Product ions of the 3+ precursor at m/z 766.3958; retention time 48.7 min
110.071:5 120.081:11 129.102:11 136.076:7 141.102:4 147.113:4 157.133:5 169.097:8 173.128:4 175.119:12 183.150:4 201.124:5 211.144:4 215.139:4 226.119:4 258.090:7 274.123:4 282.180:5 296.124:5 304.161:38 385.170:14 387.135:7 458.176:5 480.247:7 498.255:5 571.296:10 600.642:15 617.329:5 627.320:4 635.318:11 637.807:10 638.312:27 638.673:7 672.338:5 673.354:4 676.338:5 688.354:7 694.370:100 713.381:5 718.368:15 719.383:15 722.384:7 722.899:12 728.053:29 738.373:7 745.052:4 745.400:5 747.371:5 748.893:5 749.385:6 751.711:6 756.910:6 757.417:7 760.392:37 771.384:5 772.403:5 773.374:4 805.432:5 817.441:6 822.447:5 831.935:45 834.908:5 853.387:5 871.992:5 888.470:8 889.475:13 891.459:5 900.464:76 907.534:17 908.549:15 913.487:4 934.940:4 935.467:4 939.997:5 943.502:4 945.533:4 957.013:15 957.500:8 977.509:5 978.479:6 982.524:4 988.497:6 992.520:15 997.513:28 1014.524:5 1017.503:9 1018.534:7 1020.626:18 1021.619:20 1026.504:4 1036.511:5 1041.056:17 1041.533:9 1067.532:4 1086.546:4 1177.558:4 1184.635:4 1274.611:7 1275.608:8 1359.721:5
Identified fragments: 175.12 y1; 304.16 y2; 722.90 y13^2; 831.94 y15^2; 900.46 y16^2; 957.01 y17^2; 992.52 y18^2; 1041.06 y19^2; 694.37 y19^3; 728.05 y20^3; 385.17 b4; 498.26 b5; 635.32 b6; 853.39 b8; 940.00 b18^2; 997.51 b19^2; 891.46 y16-H2O^2; 296.12 b3-H2O; 480.25 b5-H2O; 988.50 b19-H2O^2; 760.39 p-H2O^3; 282.18 int. PAL; 110.07 imm. H; 120.08 imm. F
Likeliest peptide: DTPALHMSPFAAGVTLLRDER
ID confidence: 90%
Alternatives: none in contention
Mods: none; Elemental formula: C100H161N29O31S; Error: +0.9 ppm; Matched intensity: 49%; Residues the ladder does not order: M7-S8, P9-R18
Looks chimeric with: AGLLRVPAELPC[+57.0215]EAVSIDLDR (3+), giving 718.37 y6; 817.44 y7; 907.53 b9; 1020.63 b10; 1177.56 y10; 1274.61 y11

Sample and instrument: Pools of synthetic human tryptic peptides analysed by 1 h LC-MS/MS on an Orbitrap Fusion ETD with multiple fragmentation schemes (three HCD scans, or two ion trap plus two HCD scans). Sample conditions: run type: standard. MS2 fragmentation method: HCD. Material: synthetic peptides.